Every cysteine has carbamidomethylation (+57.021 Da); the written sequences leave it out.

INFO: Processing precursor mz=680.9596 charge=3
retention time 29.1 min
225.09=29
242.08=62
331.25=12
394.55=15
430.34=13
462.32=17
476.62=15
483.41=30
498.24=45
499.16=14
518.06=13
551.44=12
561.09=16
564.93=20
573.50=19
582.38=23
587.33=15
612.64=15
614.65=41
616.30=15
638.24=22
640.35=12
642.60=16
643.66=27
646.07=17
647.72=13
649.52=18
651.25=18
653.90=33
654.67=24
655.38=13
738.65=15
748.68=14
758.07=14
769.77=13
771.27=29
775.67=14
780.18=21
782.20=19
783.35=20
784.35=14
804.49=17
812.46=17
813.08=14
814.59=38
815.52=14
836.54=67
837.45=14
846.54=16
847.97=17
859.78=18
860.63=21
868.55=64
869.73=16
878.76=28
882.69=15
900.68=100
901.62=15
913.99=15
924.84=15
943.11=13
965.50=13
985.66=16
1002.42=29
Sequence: IQKLESDVSTQM[Oxidation]EYCR plus a calcium ion in place of two protons (+37.947 Da), site not determined
Chance of being right: 0.90
Next best: none found
Neutral mass: 2039.857 Da
Interpreted peaks: b2+ or b4++ 242.08; b4+ 483.41; y3+ 498.24; y3+ isotope 499.16; b10++ 551.44; y8++ 564.93; y9++ 614.65; y5+ 812.46; b7+ 814.59; b7+ isotope 815.52; y13++ 836.54; y14++ 900.68

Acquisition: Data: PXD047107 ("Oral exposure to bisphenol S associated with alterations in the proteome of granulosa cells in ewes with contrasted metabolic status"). In terms of species, the sample is from Ovis aries. Conditions of this sample: strain: Ile-de-France; material: granulosa cells from preovulatory follicles; fraction: gel band 2. Proteins were proteolysed with trypsin. The measurements were made on LTQ Orbitrap Velos. The fragment scans are low resolution (about ±0.5 m/z).